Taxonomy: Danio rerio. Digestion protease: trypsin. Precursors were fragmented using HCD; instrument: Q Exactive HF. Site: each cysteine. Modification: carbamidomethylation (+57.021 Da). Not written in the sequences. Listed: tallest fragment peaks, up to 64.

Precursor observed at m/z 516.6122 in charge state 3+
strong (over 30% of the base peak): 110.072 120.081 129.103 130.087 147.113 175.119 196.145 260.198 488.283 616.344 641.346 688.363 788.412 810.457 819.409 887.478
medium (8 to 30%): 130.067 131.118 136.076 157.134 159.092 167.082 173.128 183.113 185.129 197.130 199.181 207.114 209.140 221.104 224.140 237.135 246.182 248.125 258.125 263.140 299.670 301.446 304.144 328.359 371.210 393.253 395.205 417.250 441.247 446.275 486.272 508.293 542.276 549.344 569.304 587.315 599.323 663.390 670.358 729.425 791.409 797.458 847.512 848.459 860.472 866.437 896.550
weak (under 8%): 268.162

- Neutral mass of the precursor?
  1546.815 Da, calculated as (m/z − 1.00728) × 3.

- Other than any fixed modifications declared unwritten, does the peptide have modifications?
  No, none to report.

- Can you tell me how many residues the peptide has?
  Its length is 13 residues.

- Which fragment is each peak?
  175.119 y1+
299.670 y5-H2O++
417.250 y3+
486.272 b4+
488.283 y4+
569.304 b5-H2O+
587.315 b5+
599.323 y5-NH3+
616.344 y5+
670.358 b6-H2O+
688.363 b6+
729.425 y6+
791.409 a7+
819.409 b7+
860.472 y7+

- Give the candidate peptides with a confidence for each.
  RITDTTMLQAIER - firm

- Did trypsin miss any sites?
  1, located after R1.

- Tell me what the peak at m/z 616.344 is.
  The ion y5+ accounts for m/z 616.344: the last 5 residues (QAIER), charge 1+.

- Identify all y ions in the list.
  y1, y3, y4, y5, y6 and y7.

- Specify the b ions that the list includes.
  b4, b5, b6 and b7.